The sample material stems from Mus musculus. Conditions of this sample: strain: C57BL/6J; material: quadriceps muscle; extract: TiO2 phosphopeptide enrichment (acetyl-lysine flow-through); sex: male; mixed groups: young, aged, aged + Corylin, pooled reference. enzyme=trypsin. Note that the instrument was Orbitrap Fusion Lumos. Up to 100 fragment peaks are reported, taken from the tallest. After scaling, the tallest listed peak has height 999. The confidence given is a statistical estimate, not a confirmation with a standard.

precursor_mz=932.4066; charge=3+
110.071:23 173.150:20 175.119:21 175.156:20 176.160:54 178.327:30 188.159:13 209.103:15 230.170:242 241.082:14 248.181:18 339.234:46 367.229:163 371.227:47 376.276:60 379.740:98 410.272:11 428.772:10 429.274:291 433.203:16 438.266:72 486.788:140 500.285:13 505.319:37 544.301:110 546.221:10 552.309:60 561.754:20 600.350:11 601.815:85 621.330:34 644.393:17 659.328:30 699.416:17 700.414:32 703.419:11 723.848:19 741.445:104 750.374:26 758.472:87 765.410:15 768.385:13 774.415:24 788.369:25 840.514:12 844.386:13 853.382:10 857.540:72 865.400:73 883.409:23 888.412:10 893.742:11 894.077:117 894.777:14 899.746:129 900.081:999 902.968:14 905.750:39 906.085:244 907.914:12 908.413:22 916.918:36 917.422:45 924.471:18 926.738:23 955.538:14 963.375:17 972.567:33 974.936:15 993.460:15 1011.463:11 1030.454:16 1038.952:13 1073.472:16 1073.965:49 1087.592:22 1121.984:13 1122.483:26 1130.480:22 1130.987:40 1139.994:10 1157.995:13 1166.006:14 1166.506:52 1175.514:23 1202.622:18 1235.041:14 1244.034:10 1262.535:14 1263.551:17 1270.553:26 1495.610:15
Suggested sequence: [TMT6plex]-HANS[Phospho]EDQEEEDDDDVPREK[TMT6plex]
P(correct): 99%
Mods: a TMT 6/10/11-plex tag on the N-terminus, phosphorylation on S4 and a TMT 6/10/11-plex tag on K19
Molecular formula: C104[13C]8H174N29[15N]2O50P
Monoisotopic mass: 2794.1973 Da
Precursor error: +0.3 ppm
Explained intensity: 54%
Backbone bonds with an ion: 16 of 18
Peak annotations:
376.276	y1
505.319	y2
758.472	y4
379.740	y4++
857.540	y5
429.274	y5++
972.567	y6
486.788	y6++
1087.592	y7
544.301	y7++
1202.622	y8
601.815	y8++
659.328	y9++
723.848	y10++
788.369	y11++
916.918	y13++
1038.952	y15++
367.229	b1
438.266	b2
552.309	b3
963.375	b6
546.221	b7++
644.393	y3-NH3
741.445	y4-NH3
371.227	y4-NH3++
840.514	y5-NH3
955.538	y6-NH3
844.386	y12-NH3++
907.914	y13-H2O++
908.413	y13-NH3++
1073.472	y16-H3PO4++
1130.480	y17-H3PO4++
1166.006	y18-H3PO4++
621.330	b4-H3PO4
750.374	b5-H3PO4
865.400	b6-H3PO4
433.203	b6-H3PO4++
993.460	b7-H3PO4
561.754	b8-H3PO4++
1495.610	b11-H3PO4
339.234	a1
410.272	a2
899.746	precursor-H3PO4+++
926.738	precursor-NH3+++
110.071	H immonium
230.170	tag ion
917.422	y13++ iso1
1130.987	y17-H3PO4++ iso1